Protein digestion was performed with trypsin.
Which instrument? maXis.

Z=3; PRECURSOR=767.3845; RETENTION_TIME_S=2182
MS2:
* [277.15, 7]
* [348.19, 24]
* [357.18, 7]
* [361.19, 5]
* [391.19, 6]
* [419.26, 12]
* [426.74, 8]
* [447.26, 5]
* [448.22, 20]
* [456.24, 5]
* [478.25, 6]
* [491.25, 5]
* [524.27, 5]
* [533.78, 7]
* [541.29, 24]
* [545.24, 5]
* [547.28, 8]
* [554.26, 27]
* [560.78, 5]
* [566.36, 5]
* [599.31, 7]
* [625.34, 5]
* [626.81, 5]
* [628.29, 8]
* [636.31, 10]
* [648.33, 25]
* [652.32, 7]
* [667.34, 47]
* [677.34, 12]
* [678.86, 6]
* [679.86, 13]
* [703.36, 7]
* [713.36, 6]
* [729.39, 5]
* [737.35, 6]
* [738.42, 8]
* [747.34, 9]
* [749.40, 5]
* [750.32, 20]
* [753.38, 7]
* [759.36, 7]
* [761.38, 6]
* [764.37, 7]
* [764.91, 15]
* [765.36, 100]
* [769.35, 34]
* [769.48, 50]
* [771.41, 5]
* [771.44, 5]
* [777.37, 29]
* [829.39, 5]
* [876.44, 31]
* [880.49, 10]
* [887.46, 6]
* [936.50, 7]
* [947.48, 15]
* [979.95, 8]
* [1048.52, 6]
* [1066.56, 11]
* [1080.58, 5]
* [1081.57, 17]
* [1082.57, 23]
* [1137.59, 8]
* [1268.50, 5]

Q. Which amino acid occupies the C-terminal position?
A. Arginine, i.e. R.

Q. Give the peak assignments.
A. {"357.18": "LNE internal", "391.19": "y3", "448.22": "y4", "456.24": "VLNE internal", "533.78": "b10++", "547.28": "y5", "560.78": "b11-NH3++", "566.36": "b5", "626.81": "b12++", "648.33": "y6", "677.34": "b13++", "737.35": "y15-H2O++", "753.38": "b15-H2O++", "759.36": "y7-H2O", "761.38": "precursor-H2O+++", "777.37": "y7", "876.44": "y8", "880.49": "b8", "947.48": "y9", "1048.52": "y10", "1066.56": "b10", "1137.59": "b11"}

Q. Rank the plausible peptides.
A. KPQVLNEAGEADTAVETVGESR
Confidence in the match: 0.99